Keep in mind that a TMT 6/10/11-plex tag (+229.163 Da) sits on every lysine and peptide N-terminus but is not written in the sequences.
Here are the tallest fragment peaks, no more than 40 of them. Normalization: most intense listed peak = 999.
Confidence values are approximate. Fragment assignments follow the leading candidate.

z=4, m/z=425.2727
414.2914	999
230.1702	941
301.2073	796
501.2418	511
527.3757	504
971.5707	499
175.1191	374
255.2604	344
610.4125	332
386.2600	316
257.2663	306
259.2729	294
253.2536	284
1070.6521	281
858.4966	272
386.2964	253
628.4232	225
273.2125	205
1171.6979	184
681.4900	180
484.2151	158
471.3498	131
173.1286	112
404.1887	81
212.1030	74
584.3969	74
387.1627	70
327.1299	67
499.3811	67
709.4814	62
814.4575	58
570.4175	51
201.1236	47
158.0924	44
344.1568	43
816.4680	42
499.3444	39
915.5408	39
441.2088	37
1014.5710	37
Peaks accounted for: {"175.1191": "y(1)", "404.1887": "y(3)", "501.2418": "y(4)", "858.4966": "y(5)", "1070.6521": "y(7)", "1171.6979": "y(8)", "301.2073": "b(1)", "414.2914": "b(2)", "527.3757": "b(3)", "628.4232": "b(4)", "158.0924": "y(1)-NH3", "387.1627": "y(3)-NH3", "484.2151": "y(4)-NH3", "610.4125": "b(4)-H2O", "709.4814": "b(5)-H2O", "273.2125": "a(1)", "386.2964": "a(2)", "499.3811": "a(3)", "173.1286": "internal TV-CO", "201.1236": "internal TV", "212.1030": "internal PN", "327.1299": "internal PND", "471.3498": "internal LK", "570.4175": "internal VLK", "230.1702": "tag ion"}
Best match: AILTVLKPNDR
Reliability: 0.99
Modified residues: only the fixed ones; Mass error: +0.7 ppm; Matched intensity: 73%; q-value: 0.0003

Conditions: Taxon: Lathyrus oleraceus subsp. oleraceus. Recorded for this sample: material: seed protein isolate. Peptides were generated by digestion with trypsin. The mass spectrometer was Q Exactive.